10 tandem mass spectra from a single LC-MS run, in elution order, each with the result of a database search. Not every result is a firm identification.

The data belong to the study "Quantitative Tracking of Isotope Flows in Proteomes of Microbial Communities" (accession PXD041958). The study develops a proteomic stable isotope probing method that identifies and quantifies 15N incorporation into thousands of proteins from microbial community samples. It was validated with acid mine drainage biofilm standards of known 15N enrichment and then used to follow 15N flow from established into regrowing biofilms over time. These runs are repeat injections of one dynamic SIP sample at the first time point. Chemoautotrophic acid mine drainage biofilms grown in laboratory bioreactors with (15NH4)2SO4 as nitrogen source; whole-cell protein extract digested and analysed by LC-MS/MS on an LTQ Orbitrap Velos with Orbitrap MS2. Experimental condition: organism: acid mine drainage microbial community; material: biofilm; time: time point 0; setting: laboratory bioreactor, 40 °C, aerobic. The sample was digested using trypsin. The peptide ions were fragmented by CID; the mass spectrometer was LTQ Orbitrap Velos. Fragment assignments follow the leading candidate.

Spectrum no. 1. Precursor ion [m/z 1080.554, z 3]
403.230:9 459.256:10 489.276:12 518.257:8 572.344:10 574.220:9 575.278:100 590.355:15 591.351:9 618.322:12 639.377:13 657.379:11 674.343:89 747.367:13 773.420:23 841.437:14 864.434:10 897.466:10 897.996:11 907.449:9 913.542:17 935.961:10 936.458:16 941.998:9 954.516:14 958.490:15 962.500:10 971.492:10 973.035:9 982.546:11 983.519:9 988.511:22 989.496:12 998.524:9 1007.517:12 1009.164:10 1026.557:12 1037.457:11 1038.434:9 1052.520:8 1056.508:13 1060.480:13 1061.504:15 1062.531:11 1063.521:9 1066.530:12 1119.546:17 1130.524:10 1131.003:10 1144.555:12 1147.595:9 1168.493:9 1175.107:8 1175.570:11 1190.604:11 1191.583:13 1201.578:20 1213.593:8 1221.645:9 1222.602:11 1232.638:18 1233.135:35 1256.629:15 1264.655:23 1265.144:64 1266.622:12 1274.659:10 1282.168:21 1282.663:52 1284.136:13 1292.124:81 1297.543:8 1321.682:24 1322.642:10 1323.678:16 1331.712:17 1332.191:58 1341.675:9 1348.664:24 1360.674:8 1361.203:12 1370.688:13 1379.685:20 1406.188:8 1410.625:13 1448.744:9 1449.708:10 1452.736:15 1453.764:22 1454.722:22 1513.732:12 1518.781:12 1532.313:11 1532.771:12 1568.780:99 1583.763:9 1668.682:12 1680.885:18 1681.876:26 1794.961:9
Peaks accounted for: 403.230 is y3 +EVR, 518.257 is y4 +D, 575.278 is y5 +G, 674.343 is y6 +V, 773.420 is y7 +V, 958.490 is y9 +NA, 1144.555 is y11 +GE, 1201.578 is y12 +G, 1256.629 is y24++, 1341.675 is b13, 1454.722 is b14 +I, 1681.876 is b17 +GAV, 1794.961 is b18 +I, 1062.531 is y21-NH3++, 1191.583 is y23-NH3++, 1361.203 is y26-H2O++
Possible sequences:
1. GGTALVLNLEEN[Deamidated]EIGAVILEGGENAVVGDEVR at M+2 70%
2. GGTALVLN[Deamidated]LEENEIGAVILEGGENAVVGDEVR at M+2 20%

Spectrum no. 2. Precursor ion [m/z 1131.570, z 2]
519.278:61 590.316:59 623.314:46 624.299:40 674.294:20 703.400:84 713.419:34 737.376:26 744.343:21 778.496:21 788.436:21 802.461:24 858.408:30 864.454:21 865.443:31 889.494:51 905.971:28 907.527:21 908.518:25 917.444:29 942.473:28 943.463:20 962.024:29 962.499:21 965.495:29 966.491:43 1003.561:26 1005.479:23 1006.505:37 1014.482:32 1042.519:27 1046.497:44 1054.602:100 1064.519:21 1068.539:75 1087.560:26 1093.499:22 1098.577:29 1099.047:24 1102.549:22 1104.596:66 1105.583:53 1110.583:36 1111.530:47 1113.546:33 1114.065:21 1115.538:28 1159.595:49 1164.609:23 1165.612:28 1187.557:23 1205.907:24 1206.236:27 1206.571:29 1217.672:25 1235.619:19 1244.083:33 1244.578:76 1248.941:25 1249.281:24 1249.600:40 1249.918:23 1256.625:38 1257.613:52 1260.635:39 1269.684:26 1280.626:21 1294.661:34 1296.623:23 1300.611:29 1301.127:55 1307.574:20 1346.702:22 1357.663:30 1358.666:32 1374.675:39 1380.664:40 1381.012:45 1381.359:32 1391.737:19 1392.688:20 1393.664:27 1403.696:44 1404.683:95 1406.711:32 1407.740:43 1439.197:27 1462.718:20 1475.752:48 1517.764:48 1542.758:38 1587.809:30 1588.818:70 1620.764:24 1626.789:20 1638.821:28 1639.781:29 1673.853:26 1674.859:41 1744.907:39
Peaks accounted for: 624.299 is y6, 737.376 is y7 +I, 865.443 is y9 +GA, 966.491 is y10 +T, 1257.613 is y12 +QY, 1404.683 is y13 +F, 1517.764 is y14 +L, 1588.818 is y15 +A, 674.294 is b7, 858.408 is b9 +AL, 1005.479 is b10 +F, 1296.623 is b12 +QY, 1638.821 is b16, 1111.530 is y11-H2O, 1115.538 is b11-H2O, 1620.764 is b16-H2O
Possible sequences:
1. TDGDVSVALFQYTGAIAYAN[Deamidated]GK 35%

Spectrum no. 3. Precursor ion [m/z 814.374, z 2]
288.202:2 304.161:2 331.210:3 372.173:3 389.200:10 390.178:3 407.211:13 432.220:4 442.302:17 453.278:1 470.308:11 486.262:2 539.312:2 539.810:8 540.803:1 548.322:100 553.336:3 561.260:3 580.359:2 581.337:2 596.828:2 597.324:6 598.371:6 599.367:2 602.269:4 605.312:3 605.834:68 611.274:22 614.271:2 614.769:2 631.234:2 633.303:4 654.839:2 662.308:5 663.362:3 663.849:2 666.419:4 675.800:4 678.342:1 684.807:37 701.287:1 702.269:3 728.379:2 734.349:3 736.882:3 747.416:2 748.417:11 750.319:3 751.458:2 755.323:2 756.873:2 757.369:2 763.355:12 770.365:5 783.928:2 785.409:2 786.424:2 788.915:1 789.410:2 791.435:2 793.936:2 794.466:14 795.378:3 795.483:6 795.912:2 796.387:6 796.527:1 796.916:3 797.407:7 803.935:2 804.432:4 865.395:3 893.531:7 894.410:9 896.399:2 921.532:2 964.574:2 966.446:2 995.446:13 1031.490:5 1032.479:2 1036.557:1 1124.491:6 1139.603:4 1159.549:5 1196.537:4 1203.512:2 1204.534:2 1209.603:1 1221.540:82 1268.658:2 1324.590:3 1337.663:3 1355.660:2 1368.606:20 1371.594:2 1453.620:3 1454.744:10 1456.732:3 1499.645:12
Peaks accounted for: 304.161 is y2 +ER, 432.220 is y3 +Q, 561.260 is y4 +Q[Deamidated], 662.308 is y5 +T, 763.355 is y6 +T, 894.410 is y7 +M, 995.446 is y8 +T, 1124.491 is y9 +E, 1221.540 is y10 +P, 611.274 is y10++, 1368.606 is y11 +F, 684.807 is y11++, 1499.645 is y12 +M, 750.319 is y12++, 407.211 is b3 +KMF, 633.303 is b5 +PE, 734.349 is b6 +T, 865.395 is b7 +M, 966.446 is b8 +T, 1196.537 is b10 +TQ[Deamidated], 1324.590 is b11 +Q, 1453.620 is b12 +E, 1203.512 is y10-H2O, 602.269 is y10-H2O++, 675.800 is y11-H2O++, 389.200 is b3-H2O, 390.178 is b3-NH3, 605.312 is a5
Possible sequences:
1. KMFPETMTTQ[Deamidated]QER 98%

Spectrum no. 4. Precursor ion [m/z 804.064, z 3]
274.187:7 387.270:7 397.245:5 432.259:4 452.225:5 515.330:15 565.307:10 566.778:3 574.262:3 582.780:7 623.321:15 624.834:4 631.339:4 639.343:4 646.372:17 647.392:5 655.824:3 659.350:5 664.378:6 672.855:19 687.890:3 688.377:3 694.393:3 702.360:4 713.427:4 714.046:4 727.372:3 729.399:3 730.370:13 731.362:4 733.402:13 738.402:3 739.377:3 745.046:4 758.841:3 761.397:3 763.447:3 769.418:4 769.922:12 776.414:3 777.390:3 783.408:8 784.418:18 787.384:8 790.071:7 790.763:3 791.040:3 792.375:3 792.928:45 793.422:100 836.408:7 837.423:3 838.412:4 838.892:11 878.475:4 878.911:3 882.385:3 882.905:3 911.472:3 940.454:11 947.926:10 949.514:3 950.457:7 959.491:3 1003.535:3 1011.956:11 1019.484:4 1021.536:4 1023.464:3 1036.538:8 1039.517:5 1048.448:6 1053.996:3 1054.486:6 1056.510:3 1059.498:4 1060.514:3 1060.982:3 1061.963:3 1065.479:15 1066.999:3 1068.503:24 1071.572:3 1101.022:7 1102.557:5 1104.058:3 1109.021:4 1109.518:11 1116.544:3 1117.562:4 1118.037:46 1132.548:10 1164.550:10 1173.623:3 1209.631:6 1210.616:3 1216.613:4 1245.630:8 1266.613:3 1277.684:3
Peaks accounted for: 274.187 is y2 +VR, 387.270 is y3 +L, 515.330 is y4 +Q, 646.372 is y5 +M, 733.402 is y6 +S, 836.408 is y7 +C, 950.457 is y8 +N, 1065.479 is y9 +D, 1164.550 is y10 +V, 582.780 is y10++, 1059.498 is y19++, 631.339 is b5, 1132.548 is b10, 566.778 is b10++, 1245.630 is b11 +I, 623.321 is b11++, 672.855 is b12++ +V, 730.370 is b13++ +D, 787.384 is b14++ +N, 838.892 is b15++ +C, 947.926 is b17++ +SM, 1011.956 is b18++ +Q, 1068.503 is b19++ +L, 1118.037 is b20++ +V, 1048.448 is y9-NH3, 574.262 is y10-NH3++, 1109.021 is b20-H2O++, 1109.518 is b20-NH3++
Possible sequences:
1. KYPEIESGDIIVDNCSMQLVR at M+1 99%

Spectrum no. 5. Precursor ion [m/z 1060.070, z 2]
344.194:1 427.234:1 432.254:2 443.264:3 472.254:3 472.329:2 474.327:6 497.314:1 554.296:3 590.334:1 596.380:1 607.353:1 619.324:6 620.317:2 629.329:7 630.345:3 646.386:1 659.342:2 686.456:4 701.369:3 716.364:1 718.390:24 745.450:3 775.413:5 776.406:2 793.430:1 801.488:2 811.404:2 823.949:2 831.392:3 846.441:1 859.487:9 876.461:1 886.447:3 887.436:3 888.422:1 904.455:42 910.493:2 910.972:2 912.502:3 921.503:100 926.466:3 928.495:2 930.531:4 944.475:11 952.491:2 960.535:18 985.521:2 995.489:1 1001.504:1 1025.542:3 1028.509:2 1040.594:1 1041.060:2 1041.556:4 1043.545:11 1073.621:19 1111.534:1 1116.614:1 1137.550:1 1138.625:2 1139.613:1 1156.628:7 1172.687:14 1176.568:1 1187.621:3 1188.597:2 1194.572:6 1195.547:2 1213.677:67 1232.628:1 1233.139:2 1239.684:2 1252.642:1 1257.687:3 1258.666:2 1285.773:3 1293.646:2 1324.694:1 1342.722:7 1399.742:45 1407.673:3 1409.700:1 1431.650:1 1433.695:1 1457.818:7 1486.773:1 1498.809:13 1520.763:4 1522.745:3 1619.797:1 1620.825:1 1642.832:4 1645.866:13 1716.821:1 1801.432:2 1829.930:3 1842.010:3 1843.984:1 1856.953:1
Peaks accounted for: 472.329 is y4, 686.456 is y6 +TI, 801.488 is y7 +D, 930.531 is y8 +E, 1116.614 is y10 +SV, 1213.677 is y11 +P, 1342.722 is y12 +E, 1399.742 is y13 +G, 1498.809 is y14 +V, 1645.866 is y15 +F, 1842.010 is y17 +PV, 921.503 is y17++, 985.521 is y18++ +Q, 472.254 is b4, 619.324 is b5 +F, 718.390 is b6 +V, 775.413 is b7 +G, 904.455 is b8 +E, 1001.504 is b9 +P, 1187.621 is b11 +SV, 1829.930 is b17, 1324.694 is y12-H2O, 701.369 is b6-NH3, 886.447 is b8-H2O, 887.436 is b8-NH3, 876.461 is a8, 344.194 is int. PVF, 443.264 is int. PVFV, 629.329 is int. PVFVGE
Possible sequences:
1. FQPVFVGEPSVEDTIAILR at M+2 99%

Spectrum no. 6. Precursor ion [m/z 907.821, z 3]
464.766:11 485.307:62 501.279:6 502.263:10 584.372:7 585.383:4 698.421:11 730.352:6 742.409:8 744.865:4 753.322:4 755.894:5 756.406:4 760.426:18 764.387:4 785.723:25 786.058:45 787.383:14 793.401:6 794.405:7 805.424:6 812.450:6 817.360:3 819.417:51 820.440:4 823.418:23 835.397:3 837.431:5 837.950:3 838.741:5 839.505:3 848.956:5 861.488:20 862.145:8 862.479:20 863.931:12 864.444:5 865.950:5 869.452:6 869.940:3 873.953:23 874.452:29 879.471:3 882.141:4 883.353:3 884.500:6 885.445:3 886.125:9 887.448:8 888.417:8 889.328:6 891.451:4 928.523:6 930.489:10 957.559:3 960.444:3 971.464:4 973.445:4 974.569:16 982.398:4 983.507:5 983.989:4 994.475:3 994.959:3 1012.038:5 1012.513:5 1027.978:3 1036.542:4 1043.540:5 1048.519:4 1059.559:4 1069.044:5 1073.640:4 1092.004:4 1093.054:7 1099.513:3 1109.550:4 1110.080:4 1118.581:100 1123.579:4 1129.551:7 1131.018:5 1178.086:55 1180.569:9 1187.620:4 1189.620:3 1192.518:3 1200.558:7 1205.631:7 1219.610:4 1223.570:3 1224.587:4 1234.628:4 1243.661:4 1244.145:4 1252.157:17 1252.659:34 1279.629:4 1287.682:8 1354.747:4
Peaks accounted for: 485.307 is y5, 584.372 is y6 +V, 698.421 is y7 +N, 861.488 is y8 +Y, 974.569 is y9 +I, 1073.640 is y10 +V, 760.426 is b7, 873.953 is y16-H2O++, 874.452 is y16-NH3++, 742.409 is b7-H2O
Possible sequences:
1. YPSLVSIPVAFEDTQVIYNVPGIAK at M+1 90%

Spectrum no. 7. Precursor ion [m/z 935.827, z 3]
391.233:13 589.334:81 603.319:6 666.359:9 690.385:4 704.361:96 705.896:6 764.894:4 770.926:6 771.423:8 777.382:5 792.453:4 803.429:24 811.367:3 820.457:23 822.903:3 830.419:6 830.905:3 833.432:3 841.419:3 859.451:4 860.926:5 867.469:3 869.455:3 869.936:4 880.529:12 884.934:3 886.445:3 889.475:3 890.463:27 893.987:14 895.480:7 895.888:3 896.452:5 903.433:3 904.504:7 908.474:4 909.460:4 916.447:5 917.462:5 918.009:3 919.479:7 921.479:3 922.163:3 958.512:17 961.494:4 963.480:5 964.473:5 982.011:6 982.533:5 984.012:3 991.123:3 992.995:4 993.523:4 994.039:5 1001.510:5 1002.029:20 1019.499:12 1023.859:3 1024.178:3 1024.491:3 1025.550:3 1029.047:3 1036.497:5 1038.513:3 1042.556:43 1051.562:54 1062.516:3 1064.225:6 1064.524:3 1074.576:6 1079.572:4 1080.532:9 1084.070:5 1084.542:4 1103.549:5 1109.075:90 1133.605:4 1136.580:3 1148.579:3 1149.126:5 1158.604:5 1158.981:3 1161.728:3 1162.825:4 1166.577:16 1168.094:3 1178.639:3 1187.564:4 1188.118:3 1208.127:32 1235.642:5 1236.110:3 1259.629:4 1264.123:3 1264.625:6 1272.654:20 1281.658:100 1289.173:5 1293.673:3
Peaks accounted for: 391.233 is y3 +FPK, 589.334 is y5 +PT, 704.361 is y6 +D, 803.429 is y7 +V, 890.463 is y8 +S, 1019.499 is y9 +E, 1166.577 is y10 +F, 963.480 is y17++, 880.529 is b8, 770.926 is b14++, 820.457 is b15++ +V, 893.987 is b16++ +F, 958.512 is b17++ +E, 1002.029 is b18++ +S, 1051.562 is b19++ +V, 1109.075 is b20++ +D, 1208.127 is b22++ +PT, 1281.658 is b23++ +F, 993.523 is b18-NH3++, 1042.556 is b19-H2O++, 1272.654 is b23-H2O++, 771.423 is b14++ isotope
Possible sequences:
1. VLPLRSN[Deamidated]VPAISQ[Deamidated]YVFESVDPTFPK 80%

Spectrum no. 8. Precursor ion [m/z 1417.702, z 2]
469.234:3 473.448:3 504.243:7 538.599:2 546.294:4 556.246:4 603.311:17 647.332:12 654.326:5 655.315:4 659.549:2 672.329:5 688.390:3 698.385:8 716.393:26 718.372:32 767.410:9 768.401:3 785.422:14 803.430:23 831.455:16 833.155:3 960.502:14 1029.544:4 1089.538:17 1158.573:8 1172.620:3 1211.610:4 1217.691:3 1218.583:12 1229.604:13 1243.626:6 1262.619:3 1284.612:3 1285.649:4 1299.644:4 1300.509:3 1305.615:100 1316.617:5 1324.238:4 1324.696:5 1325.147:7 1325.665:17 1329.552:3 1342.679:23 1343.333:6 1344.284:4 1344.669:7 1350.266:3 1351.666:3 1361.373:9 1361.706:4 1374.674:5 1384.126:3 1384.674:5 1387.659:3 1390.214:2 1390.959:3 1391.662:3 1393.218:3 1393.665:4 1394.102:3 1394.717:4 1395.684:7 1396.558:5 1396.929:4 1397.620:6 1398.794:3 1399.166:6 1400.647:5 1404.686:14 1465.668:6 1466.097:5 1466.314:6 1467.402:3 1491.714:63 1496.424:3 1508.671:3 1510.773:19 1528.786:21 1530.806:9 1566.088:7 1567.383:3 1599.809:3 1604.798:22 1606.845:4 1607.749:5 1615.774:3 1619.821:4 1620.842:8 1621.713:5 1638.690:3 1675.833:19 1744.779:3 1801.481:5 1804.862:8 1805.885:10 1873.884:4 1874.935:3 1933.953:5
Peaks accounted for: 546.294 is y4, 647.332 is y5 +T, 718.372 is y6 +A, 831.455 is y7 +I, 960.502 is y8 +E, 1089.538 is y9 +E, 1218.583 is y10 +E, 1305.615 is y11 +S, 1404.686 is y12 +V, 1491.714 is y13 +S, 1604.798 is y14 +L, 1675.833 is y15 +A, 1804.862 is y16 +E, 1243.626 is y23++, 1325.147 is y24++ +Y, 504.243 is b5, 603.311 is b6 +V, 716.393 is b7 +L, 803.430 is b8 +S, 1158.573 is b11 +PEE, 1229.604 is b12 +A, 1342.679 is b13 +L, 1528.786 is b15 +SV, 1873.884 is b18 +SEE, 1387.659 is y12-NH3, 698.385 is b7-H2O, 785.422 is b8-H2O, 1211.610 is b12-H2O, 1324.696 is b13-H2O, 1510.773 is b15-H2O
Possible sequences:
1. SPYGVVLSPEEALSVSEEEIATEIER at M+1 99%

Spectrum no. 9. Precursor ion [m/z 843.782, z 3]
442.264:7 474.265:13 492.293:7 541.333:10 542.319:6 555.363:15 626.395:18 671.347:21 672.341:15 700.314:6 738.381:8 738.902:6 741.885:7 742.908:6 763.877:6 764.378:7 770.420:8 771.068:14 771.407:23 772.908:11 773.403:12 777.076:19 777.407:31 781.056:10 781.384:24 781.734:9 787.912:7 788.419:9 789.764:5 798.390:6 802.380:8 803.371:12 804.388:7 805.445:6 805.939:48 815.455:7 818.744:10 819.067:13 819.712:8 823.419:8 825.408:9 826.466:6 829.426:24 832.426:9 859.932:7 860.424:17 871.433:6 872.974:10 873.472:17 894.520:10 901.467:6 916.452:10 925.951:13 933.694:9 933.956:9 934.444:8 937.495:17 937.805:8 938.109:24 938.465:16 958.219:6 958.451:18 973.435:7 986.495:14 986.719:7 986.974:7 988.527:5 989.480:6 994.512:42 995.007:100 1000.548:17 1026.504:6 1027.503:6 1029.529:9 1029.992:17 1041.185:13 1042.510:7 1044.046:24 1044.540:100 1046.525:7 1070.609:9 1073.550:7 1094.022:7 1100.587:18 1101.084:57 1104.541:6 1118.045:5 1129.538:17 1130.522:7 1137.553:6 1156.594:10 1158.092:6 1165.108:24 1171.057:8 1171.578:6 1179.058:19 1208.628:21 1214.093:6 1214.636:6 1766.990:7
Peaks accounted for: 1029.529 is y8, 772.908 is y13++, 872.974 is y15++ +SL, 937.495 is y16++ +E, 994.512 is y17++ +N, 1044.046 is y18++ +V, 1100.587 is y19++ +L, 442.264 is b4, 541.333 is b5 +V, 773.403 is y13++ isotope, 873.472 is y15++ isotope, 995.007 is y17++ isotope, 1044.540 is y18++ isotope, 1101.084 is y19++ isotope
Possible sequences:
1. ISQLVNESLMLVTAPFSSHWLR at M+1 70%
2. ISQLVN[Deamidated]ESLMLVTAPFSSHWLR 5%

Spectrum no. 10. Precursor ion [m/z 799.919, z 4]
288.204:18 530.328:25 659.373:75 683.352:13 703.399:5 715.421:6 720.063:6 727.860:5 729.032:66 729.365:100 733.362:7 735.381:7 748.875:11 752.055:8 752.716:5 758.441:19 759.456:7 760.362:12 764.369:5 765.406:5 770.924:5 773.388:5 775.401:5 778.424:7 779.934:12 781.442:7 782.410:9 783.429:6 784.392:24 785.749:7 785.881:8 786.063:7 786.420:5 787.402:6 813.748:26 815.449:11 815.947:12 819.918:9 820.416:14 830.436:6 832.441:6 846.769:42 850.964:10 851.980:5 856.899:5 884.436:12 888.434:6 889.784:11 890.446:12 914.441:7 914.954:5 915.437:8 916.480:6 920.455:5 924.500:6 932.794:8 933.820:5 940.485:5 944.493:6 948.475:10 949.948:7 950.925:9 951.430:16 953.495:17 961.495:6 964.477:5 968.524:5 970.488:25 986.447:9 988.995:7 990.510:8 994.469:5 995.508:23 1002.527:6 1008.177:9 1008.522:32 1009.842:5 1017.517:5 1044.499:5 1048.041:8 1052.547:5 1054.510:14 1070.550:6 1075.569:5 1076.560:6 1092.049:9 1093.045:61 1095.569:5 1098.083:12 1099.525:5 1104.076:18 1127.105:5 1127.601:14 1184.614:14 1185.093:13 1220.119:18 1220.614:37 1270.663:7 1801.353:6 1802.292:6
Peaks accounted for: 288.204 is y2 +IR, 530.328 is y4 +Q[Deamidated]I, 659.373 is y5 +Q[Deamidated], 758.441 is y6 +V, 944.493 is y8 +DA, 779.934 is y13++, 815.449 is y14++ +A, 850.964 is y15++ +A, 916.480 is y16++ +M, 995.508 is y26+++, 683.352 is b12++, 748.875 is b13++ +M, 784.392 is b14++ +A, 819.918 is b15++ +A, 884.436 is b16++ +E, 948.475 is b17++ +K, 1070.550 is b19++ +PF, 1127.105 is b20++ +L, 1184.614 is b21++ +D, 1220.119 is b22++ +A, 813.748 is b22+++, 846.769 is b23+++ +V, 889.784 is b24+++ +Q[Deamidated], 932.794 is b25+++ +Q[Deamidated], 970.488 is b26+++ +I, 1008.177 is b27+++ +I, 770.924 is y13-H2O++, 775.401 is b14-H2O++, 815.947 is y14++ isotope, 820.416 is b15++ isotope, 1220.614 is b22++ isotope
Possible sequences:
1. VILYVHPDVEAEMAAEKPFLDAVQ[Deamidated]Q[Deamidated]IIR 99%